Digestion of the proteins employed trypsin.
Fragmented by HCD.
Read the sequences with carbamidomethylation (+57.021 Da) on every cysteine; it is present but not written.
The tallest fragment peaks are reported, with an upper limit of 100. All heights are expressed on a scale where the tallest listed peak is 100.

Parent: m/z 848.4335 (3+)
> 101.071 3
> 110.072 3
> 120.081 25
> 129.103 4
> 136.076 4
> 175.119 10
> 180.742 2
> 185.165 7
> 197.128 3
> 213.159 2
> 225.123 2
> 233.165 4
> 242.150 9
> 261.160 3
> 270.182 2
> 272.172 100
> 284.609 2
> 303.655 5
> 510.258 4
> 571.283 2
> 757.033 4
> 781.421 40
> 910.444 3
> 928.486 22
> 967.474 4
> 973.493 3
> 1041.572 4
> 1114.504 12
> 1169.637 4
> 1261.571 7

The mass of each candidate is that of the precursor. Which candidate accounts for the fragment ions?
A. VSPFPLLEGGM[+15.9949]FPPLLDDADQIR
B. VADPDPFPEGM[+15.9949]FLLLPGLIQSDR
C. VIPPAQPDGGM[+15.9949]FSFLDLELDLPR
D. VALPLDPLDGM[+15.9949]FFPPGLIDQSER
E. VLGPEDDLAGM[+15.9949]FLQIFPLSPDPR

Chosen: E (VLGPEDDLAGM[+15.9949]FLQIFPLSPDPR).

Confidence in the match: 0.99
Interpreted peaks: 101.071 [immonium Q]; 120.081 [immonium F]; 175.119 [y1]; 185.165 [a2]; 213.159 [b2]; 233.165 [internal-FL-CO]; 242.150 [internal-LQ]; 261.160 [internal-FL]; 270.182 [b3]; 272.172 [y2]; 510.258 [internal-PLSPD]; 571.283 [y5]; 781.421 [y7]; 910.444 [b9]; 928.486 [y8]; 967.474 [b10]; 1041.572 [y9]; 1114.504 [b11]; 1169.637 [y10]; 1261.571 [b12]